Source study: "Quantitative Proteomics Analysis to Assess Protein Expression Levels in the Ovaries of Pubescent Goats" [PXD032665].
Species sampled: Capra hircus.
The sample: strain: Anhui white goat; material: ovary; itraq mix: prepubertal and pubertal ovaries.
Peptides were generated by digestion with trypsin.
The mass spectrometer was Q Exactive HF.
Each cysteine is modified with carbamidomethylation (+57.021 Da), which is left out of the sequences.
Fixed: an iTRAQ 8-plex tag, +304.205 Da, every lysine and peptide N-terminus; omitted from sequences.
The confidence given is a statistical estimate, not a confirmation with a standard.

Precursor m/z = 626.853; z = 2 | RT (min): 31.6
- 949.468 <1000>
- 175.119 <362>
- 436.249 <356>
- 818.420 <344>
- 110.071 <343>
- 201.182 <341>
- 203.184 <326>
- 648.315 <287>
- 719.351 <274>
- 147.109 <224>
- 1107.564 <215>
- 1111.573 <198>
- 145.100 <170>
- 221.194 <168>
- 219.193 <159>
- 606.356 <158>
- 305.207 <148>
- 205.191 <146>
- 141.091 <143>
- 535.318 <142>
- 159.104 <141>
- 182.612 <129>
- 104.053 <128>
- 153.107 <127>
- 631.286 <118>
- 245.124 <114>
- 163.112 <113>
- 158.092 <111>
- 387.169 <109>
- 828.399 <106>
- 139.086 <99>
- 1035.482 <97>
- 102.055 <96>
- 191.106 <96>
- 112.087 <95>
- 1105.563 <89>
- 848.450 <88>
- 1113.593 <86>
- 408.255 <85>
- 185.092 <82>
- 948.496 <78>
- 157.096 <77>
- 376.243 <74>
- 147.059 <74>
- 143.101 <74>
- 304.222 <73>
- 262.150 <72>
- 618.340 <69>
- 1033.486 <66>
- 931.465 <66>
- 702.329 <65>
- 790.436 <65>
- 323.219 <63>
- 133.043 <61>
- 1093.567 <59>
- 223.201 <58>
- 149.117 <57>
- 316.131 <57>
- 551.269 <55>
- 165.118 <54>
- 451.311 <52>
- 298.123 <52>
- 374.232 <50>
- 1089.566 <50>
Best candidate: TAAACVLSR
Estimated confidence: likely, 70%
Close rivals: another sequence or form - unlikely, 30%
Precursor neutral mass: 1251.691 Da
Assigned peaks: 175.119 -> y1; 262.150 -> y2; 158.092 -> y1-NH3; 245.124 -> y2-NH3; 618.340 -> precursor-NH3++; 112.087 -> imm R-NH3; 133.043 -> imm C(cam)